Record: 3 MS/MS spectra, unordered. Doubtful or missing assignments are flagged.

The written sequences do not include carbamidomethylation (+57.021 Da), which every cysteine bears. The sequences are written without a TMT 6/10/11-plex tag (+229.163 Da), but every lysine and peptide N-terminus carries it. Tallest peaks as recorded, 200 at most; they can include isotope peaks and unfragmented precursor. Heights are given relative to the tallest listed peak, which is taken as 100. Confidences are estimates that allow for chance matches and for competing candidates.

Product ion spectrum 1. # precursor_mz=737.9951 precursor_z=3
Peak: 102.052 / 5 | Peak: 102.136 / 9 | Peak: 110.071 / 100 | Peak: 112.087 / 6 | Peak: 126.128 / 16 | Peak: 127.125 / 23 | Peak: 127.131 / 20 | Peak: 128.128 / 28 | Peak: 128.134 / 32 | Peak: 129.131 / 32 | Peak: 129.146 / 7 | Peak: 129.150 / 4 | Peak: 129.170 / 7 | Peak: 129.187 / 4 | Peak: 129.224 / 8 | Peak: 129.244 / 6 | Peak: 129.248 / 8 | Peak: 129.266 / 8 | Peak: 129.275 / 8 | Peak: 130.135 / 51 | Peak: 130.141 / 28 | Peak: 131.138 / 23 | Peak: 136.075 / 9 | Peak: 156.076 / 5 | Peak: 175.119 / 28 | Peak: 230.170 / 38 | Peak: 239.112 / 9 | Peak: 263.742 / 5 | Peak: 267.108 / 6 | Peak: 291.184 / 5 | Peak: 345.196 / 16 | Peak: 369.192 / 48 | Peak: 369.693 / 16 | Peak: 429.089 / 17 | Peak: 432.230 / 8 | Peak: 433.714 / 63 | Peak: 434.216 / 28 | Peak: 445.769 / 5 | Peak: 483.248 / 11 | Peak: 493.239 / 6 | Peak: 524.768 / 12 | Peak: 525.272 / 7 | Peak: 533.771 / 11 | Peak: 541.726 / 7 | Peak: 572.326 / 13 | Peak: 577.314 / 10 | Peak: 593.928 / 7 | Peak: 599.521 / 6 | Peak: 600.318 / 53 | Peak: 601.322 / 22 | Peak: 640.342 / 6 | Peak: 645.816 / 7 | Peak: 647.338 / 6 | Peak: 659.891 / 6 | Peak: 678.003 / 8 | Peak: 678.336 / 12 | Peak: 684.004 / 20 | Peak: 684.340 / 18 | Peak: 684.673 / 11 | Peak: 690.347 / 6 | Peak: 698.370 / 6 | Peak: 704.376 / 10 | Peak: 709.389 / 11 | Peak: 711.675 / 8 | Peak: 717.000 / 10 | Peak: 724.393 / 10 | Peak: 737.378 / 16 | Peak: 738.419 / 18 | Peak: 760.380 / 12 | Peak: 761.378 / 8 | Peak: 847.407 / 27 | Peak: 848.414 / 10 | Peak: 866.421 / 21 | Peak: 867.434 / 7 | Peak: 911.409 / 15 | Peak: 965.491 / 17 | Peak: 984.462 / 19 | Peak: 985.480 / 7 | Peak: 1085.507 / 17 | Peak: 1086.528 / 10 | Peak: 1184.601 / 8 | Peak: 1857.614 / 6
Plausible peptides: {"DSPAHEVTHSNS(+79.97)GVYM(+15.99)R": "85%", "DSPAHEVTHS(+79.97)NSGVYM(+15.99)R": "10%"}
The peaks do not settle the modification site.
Modified residues: phosphorylation on S12 and oxidation on M16
Intensity explained: 65%
Protein's organism: Rattus norvegicus
Fragment annotation, assuming the first: imm(H) (110.071) | b6²⁺ (433.714) | b4 (600.318) | reporter (130.135) | b5²⁺ (369.192) | intact tag (230.170) | reporter (128.134) | reporter (129.131) | y1 (175.119) | reporter (128.128) | reporter (130.141) | b6²⁺ iso1 (434.216) | reporter (131.138) | reporter (127.125) | b4 iso1 (601.322) | b6 (866.421) | reporter (127.131) | b7 (965.491) | reporter (126.128) | b5²⁺ iso1 (369.693) | b1 (345.196) | y8-H3PO4 (911.409) | a4 (572.326) | b8-H2O²⁺ (524.768) | b7²⁺ (483.248) | b8²⁺ (533.771) | imm(Y) (136.075) | TH internal (239.112) | b2 (432.230) | reporter (129.146) | b10²⁺ (645.816) | b8-H2O²⁺ iso1 (525.272) | imm(R-NH3) (112.087) | HE internal (267.108)

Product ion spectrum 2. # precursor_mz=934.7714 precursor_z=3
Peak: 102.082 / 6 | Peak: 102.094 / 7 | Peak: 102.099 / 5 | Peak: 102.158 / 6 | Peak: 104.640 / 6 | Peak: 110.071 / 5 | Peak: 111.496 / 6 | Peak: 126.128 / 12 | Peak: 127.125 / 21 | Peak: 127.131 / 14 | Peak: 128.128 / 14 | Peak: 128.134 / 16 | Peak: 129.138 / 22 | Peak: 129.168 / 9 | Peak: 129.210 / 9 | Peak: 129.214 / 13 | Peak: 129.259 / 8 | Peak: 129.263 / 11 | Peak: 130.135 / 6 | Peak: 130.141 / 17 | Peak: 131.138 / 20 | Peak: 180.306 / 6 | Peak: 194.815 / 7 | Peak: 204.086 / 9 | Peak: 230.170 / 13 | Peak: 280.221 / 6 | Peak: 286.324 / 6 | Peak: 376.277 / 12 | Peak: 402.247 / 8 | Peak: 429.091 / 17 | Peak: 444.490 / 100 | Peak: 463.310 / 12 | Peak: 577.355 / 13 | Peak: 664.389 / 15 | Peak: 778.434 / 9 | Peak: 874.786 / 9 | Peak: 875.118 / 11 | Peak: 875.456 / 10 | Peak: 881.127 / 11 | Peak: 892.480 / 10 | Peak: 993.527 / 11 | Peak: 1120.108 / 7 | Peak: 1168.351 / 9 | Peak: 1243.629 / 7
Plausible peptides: {"KM(+15.99)S(+79.97)GGSTM(+15.99)SSGGGNTNNSNSK": "30%", "KM(+15.99)SGGSTM(+15.99)SS(+79.97)GGGNTNNSNSK": "15%", "KM(+15.99)SGGSTM(+15.99)S(+79.97)SGGGNTNNSNSK": "15%", "KM(+15.99)SGGS(+79.97)TM(+15.99)SSGGGNTNNSNSK": "15%", "something else": "25%"}
The peaks do not settle the modification site.
Fragment annotation, assuming the first: reporter (129.138) | reporter (127.125) | reporter (131.138) | M(+15.99)S(+79.97)GG internal (429.091) | reporter (130.141) | reporter (128.134) | y4 (664.389) | reporter (128.128) | reporter (127.131) | intact tag (230.170) | y3 (577.355) | reporter (126.128) | y1 (376.277) | y2 (463.310) | y7 (993.527) | y6 (892.480) | y5 (778.434) | b3-H3PO4²⁺ (402.247) | reporter (130.135)

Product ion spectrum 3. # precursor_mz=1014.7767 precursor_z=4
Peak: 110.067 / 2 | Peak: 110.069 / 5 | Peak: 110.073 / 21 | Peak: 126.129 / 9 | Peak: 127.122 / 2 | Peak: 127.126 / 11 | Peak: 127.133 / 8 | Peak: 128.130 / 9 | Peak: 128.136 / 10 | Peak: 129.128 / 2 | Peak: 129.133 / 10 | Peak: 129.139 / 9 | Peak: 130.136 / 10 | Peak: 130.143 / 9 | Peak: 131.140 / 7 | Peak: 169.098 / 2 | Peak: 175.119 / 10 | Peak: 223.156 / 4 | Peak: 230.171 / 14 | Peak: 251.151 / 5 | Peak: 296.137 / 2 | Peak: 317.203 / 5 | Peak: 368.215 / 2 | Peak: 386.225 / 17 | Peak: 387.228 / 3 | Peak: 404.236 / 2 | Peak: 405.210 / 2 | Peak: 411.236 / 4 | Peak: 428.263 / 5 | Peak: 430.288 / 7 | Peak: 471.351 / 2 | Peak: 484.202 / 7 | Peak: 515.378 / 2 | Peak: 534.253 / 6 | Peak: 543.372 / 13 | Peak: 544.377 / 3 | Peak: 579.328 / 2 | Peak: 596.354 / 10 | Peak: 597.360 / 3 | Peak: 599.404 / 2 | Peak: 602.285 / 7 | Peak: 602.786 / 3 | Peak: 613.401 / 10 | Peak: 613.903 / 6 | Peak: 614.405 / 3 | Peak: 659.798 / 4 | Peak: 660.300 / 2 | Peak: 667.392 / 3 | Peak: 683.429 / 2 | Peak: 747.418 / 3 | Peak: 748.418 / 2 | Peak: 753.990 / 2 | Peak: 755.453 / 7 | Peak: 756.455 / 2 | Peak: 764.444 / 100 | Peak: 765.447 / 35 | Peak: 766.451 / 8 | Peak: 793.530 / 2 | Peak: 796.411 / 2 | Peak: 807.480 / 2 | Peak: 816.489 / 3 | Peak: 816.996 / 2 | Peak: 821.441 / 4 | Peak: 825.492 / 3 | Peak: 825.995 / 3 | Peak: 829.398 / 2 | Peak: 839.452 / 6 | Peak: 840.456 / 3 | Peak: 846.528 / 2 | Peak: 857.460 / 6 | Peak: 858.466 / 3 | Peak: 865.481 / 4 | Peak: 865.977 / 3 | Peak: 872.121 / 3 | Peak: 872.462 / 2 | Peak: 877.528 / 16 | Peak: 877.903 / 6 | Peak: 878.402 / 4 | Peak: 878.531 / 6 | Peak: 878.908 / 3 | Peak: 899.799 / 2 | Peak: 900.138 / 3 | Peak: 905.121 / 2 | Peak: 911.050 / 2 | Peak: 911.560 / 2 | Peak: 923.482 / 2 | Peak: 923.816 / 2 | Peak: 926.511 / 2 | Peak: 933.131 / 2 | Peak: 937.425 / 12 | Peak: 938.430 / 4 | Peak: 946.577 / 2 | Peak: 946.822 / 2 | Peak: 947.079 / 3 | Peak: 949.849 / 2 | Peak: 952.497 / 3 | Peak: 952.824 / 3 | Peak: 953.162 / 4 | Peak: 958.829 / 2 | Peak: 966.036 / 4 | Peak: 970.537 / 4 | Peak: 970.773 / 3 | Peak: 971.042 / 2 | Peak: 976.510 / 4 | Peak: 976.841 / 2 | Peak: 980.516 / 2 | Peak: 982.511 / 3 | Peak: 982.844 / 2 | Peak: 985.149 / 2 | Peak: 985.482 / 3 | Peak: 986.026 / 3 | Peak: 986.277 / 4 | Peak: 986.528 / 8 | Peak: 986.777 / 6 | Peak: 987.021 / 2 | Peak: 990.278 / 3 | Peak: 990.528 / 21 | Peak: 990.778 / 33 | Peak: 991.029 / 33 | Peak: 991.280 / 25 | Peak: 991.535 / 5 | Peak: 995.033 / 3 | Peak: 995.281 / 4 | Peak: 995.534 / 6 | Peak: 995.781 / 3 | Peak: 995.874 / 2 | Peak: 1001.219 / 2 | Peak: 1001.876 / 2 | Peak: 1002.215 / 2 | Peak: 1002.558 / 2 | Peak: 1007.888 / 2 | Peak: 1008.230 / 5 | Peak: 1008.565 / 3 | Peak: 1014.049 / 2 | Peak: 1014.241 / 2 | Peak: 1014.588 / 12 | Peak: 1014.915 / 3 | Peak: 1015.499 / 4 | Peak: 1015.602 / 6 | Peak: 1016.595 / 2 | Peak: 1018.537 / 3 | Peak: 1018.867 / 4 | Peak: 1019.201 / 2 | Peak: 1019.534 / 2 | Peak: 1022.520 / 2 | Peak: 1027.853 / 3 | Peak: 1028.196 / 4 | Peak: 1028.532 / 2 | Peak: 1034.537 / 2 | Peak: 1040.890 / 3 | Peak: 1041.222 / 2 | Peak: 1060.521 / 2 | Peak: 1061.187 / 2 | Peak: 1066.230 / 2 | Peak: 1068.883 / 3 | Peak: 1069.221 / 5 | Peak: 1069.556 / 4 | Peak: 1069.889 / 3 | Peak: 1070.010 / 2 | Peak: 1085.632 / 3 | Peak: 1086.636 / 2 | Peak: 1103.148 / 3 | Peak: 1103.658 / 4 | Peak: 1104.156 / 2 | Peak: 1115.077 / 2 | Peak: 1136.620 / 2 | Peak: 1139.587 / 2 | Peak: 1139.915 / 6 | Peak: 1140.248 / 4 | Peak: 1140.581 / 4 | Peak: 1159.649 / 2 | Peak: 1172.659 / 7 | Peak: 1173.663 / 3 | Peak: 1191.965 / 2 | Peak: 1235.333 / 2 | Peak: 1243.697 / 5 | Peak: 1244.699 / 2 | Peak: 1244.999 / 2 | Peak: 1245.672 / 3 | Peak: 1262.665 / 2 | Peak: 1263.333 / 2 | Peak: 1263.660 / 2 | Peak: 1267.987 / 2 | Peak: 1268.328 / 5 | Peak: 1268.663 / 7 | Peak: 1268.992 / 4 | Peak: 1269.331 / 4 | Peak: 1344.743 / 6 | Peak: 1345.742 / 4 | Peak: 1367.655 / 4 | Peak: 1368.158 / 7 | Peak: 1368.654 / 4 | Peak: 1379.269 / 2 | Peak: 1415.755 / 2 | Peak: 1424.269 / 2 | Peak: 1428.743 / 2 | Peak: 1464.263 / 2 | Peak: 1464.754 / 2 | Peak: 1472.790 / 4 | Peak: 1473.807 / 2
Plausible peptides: {"SS(+79.97)PQLDPLRKS(+79.97)PTMEQAVQTASAHLPAPAPVGR": "85%", "something else": "15%"}
Modified residues: phosphorylation on S2 and phosphorylation on S11
Intensity explained: 44%
Fragment annotation: y8 (764.444) | y8 iso1 (765.447) | imm(H) (110.073) | b2-H3PO4 (386.225) | y9 (877.528) | intact tag (230.171) | b6 (937.425) | reporter (127.126) | reporter (130.136) | reporter (129.133) | reporter (128.136) | y6 (596.354) | y1 (175.119) | reporter (128.130) | reporter (130.143) | reporter (126.129) | reporter (129.139) | y8 iso2 (766.451) | reporter (127.133) | reporter (131.140) | b2 (484.202) | y12 (1172.659) | y9 iso1 (878.531) | y14 (1344.743) | b6-H3PO4 (839.452) | HL internal (251.151) | y13 (1243.697) | y4 (428.263) | b1 (317.203) | b11-H3PO4²⁺ (865.481) | y14 iso1 (1345.742) | HL-CO internal (223.156) | b6 iso1 (938.430) | y15 (1472.790) | y4-NH3 (411.236) | b11-H3PO4²⁺ iso1 (865.977) | y11 (1085.632) | y8-NH3 (747.418) | y7 (667.392) | y6 iso1 (597.360) | b2-H3PO4 iso1 (387.228) | y12 iso1 (1173.663) | b6-H3PO4 iso1 (840.456) | precursor-H3PO4⁴⁺ (990.278) | y13 iso1 (1244.699) | y22²⁺ (1115.077) | y11 iso1 (1086.636) | y6-NH3 (579.328) | y8-NH3 iso1 (748.418) | PA internal (169.098) | SAH internal (296.137) | reporter (129.128) | b24³⁺ (1060.521) | reporter (127.122)

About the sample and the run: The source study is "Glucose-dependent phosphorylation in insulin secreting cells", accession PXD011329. Organism(s): Rattus norvegicus. The study asks how glucose stimulation changes protein phosphorylation and kinase activity over time in insulin-secreting rat beta-cells. INS-1E cells were exposed to high glucose (16.7 mM) or kept at low glucose (2.5 mM) for 5, 30 and 60 min. Samples were TMT10plex-multiplexed, so each run holds several conditions, and both phospho-enriched and non-enriched fractions were analysed. Digestion of the proteins employed trypsin. Instrument used: LTQ Orbitrap Elite.